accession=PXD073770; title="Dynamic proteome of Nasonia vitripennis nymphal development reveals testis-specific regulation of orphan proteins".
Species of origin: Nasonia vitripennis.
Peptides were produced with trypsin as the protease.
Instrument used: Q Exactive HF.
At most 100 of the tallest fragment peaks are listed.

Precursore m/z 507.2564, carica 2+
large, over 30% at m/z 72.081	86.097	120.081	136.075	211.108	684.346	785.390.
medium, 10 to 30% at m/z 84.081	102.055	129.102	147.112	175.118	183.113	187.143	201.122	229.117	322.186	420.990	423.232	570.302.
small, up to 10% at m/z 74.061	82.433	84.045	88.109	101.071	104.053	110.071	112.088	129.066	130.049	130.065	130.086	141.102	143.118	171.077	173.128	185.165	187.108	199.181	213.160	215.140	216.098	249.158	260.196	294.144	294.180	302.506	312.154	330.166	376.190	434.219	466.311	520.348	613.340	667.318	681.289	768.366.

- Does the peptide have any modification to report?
  Modified: yes (acetylation on the N-terminus).

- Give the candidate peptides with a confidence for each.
    (+42.01)-SVTNFTFR (confidence 0.99)

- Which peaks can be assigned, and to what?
  - immonium V, 72.081
- immonium T, 74.061
- a1, 102.055
- immonium R-NH3, 112.088
- immonium F, 120.081
- b1, 130.049
- y1, 175.118
- a2, 201.122
- b2-H2O, 211.108
- int(TN), 216.098
- b2, 229.117
- b3-H2O, 312.154
- y2, 322.186
- b3, 330.166
- y3, 423.232
- y7-NH3^2+, 434.219
- y4, 570.302
- y5-NH3, 667.318
- y5, 684.346
- y6-NH3, 768.366
- y6, 785.390